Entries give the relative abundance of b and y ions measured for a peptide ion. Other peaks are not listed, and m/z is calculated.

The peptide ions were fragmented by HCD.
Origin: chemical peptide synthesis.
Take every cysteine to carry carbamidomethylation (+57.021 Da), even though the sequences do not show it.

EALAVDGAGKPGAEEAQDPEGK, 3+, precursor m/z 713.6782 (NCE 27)
> 147.113 ... 1 "y1"
> 201.087 ... 32 "b2"
> 204.134 ... 7 "y2"
> 314.171 ... 29 "b3"
> 333.177 ... 1 "y3"
> 385.208 ... 25 "b4"
> 430.230 ... 37 "y4"
> 484.277 ... 9 "b5"
> 545.257 ... 5 "y5"
> 599.304 ... 4 "b6"
> 614.278 ... 13 "y12 2+"
> 656.325 ... 1 "b7"
> 673.315 ... 3 "y6"
> 678.326 ... 4 "y13 2+"
> 706.836 ... 15 "y14 2+"
> 727.362 ... 1 "b8"
> 742.355 ... 7 "y15 2+"
> 744.352 ... 4 "y7"
> 770.866 ... 48 "y16 2+"
> 828.379 ... 100 "y17 2+"
> 873.395 ... 3 "y8"
> 877.913 ... 57 "y18 2+"
> 913.432 ... 42 "y19 2+"
> 969.974 ... 10 "y20 2+"
> 1002.437 ... 3 "y9"
> 1005.492 ... 1 "y21 2+"
> 1073.475 ... 1 "y10"
> 1130.496 ... 1 "y11"
> 1227.549 ... 30 "y12"
> 1412.665 ... 1 "y14"

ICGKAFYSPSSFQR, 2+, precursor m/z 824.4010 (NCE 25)
> 175.119 ... 9 "y1"
> 274.122 ... 39 "b2"
> 303.178 ... 14 "y2"
> 331.143 ... 9 "b3"
> 450.246 ... 8 "y3"
> 459.238 ... 27 "b4"
> 530.276 ... 47 "b5"
> 537.278 ... 8 "y4"
> 659.333 ... 13 "y11 2+"
> 677.344 ... 45 "b6"
> 687.844 ... 58 "y12 2+"
> 721.363 ... 60 "y6"
> 767.859 ... 72 "y13 2+"
> 808.395 ... 86 "y7"
> 840.407 ... 47 "b7"
> 927.439 ... 22 "b8"
> 971.458 ... 80 "y8"
> 1118.526 ... 75 "y9"
> 1189.564 ... 100 "y10"
> 1374.680 ... 32 "y12"

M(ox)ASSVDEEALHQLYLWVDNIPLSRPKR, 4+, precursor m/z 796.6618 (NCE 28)
> 175.119 ... 14 "y1"
> 215.138 ... 1 "y5 3+"
> 219.080 ... 89 "b2"
> 306.112 ... 18 "b3"
> 393.144 ... 5 "b4"
> 400.267 ... 1 "y3"
> 427.272 ... 3 "y7 2+"
> 492.212 ... 3 "b5"
> 494.284 ... 2 "y12 3+"
> 531.979 ... 2 "y13 3+"
> 540.835 ... 17 "y9 2+"
> 593.756 ... 3 "b11 2+"
> 598.349 ... 9 "y10 2+"
> 607.239 ... 2 "b6"
> 647.883 ... 15 "y11 2+"
> 657.785 ... 4 "b12 2+"
> 712.401 ... 11 "y17 3+"
> 714.327 ... 4 "b13 2+"
> 740.923 ... 27 "y12 2+"
> 750.095 ... 3 "y18 3+"
> 773.774 ... 8 "y19 3+"
> 795.859 ... 3 "b14 2+"
> 816.789 ... 10 "y20 3+"
> 852.401 ... 2 "b15 2+"
> 859.803 ... 11 "y21 3+"
> 878.996 ... 22 "y14 2+"
> 898.145 ... 51 "y22 3+"
> 931.168 ... 25 "y23 3+"
> 935.539 ... 14 "y15 2+"
> 960.179 ... 54 "y24 3+"
> 989.189 ... 100 "y25 3+"
> 999.568 ... 14 "y16 2+"
> 1012.868 ... 13 "y26 3+"
> 1068.097 ... 13 "y17 2+"
> 1124.639 ... 3 "y18 2+"
> 1160.158 ... 3 "y19 2+"
> 1224.679 ... 2 "y20 2+"